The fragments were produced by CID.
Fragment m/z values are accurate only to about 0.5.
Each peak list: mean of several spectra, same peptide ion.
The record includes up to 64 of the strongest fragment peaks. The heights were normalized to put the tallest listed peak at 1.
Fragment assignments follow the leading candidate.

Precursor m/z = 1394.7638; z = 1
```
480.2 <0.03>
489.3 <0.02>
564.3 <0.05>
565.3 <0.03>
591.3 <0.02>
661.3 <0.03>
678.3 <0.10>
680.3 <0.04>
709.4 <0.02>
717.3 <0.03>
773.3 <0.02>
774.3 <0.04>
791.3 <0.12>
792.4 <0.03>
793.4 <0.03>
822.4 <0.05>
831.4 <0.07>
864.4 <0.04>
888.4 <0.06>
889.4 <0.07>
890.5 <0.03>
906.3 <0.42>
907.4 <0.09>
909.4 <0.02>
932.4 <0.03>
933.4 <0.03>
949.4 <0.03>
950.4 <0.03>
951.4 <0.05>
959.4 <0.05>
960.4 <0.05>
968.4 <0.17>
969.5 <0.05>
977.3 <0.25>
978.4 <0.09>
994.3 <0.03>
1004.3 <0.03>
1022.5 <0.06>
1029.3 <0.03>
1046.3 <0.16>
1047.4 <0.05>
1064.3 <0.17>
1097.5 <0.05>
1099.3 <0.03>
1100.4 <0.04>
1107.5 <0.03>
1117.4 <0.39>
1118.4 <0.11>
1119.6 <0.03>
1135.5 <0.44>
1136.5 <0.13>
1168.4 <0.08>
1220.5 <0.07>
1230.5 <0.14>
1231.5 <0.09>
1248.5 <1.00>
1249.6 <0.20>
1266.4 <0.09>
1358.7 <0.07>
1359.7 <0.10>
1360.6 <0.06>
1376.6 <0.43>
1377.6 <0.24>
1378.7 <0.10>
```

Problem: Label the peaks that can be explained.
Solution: b6 (678.3), b7 (791.3), b7 iso1 (792.4), b8 (906.3), b8 iso1 (907.4), y9 (968.4), y9 iso1 (969.5), b9 (977.3), b9 iso1 (978.4), b10-H2O (1046.3), b10-H2O iso1 (1047.4), b10 (1064.3), b11-H2O (1117.4), b11-H2O iso1 (1118.4), b11 (1135.5), b11 iso1 (1136.5), b12-H2O (1230.5), b12-H2O iso1 (1231.5), b12 (1248.5), b12 iso1 (1249.6), p-H2O (1376.6)

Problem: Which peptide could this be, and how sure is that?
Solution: LLAEHNLDASAIK
Estimated probability: 0.99

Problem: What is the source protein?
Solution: Dihydrolipoyllysine-residue succinyltransferase component of 2-oxoglutarate dehydrogenase complex (sucB, P0AFG6), residues 121 to 133.

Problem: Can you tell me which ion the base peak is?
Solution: The peak at m/z 1248.5 is b12: the first 12 residues (LLAEHNLDASAI), charge 1+.

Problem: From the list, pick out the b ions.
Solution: b6, b7, b8, b9, b10, b11 and b12.

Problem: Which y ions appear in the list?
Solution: y9.